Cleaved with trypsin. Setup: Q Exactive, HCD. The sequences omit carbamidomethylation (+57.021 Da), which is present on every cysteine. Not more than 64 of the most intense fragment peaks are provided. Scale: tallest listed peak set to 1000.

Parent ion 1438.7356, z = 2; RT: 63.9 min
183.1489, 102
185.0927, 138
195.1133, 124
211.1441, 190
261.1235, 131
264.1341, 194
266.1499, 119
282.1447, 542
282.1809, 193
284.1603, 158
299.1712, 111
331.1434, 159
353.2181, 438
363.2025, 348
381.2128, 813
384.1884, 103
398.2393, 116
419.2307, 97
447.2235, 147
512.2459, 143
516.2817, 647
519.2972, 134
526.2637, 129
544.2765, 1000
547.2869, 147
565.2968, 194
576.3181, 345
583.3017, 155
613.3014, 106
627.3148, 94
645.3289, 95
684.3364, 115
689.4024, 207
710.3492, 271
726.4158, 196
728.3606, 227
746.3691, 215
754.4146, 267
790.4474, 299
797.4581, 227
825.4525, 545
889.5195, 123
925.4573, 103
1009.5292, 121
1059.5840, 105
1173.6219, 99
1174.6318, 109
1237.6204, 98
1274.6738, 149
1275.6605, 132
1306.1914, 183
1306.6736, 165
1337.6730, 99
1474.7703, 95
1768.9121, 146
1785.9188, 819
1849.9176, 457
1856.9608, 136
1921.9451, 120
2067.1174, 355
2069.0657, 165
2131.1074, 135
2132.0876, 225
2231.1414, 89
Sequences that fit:
  TTPPSVYPLAPGSAAQTNSM[+15.9949]VTLGCLVK, highly likely
Molecular formula: C125H206N32O41S2
Theoretical neutral mass: 2875.4460 Da
Error: +3.7 ppm
Matched intensity: 55%
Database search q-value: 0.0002
Precursor neutral mass: 2875.457 Da
Order not fixed by the main ion series: P3-V6, P8-A10, P11-T17, N18-M20, C25-K28
Peaks accounted for: [(544.2765, "internal-PPSVY"), (1785.9188, "y18-CH4SO"), (381.2128, "internal-PPSV"), (282.1447, "b3-H2O"), (1849.9176, "y18"), (576.3181, "y5"), (790.4474, "y7"), (728.3606, "b7-H2O"), (746.3691, "b7"), (689.4024, "y6"), (565.2968, "b6-H2O"), (282.1809, "internal-PLA"), (331.1434, "internal-LGC"), (284.1603, "internal-PSV"), (583.3017, "b6"), (1274.6738, "y12-CH4SO"), (447.2235, "internal-PSVY"), (512.2459, "internal-PGSAAQ"), (185.0927, "b2-H2O"), (1856.9608, "y19-CH4SO"), (2131.1074, "y21"), (519.2972, "y4"), (889.5195, "y8"), (1009.5292, "b10-H2O"), (266.1499, "internal-PSV-H2O"), (1174.6318, "y11-CH4SO M+1"), (1059.5840, "y10-CH4SO"), (384.1884, "internal-PGSAA"), (925.4573, "y18²⁺"), (1173.6219, "y11-CH4SO"), (1337.6730, "y26²⁺"), (1237.6204, "y11")]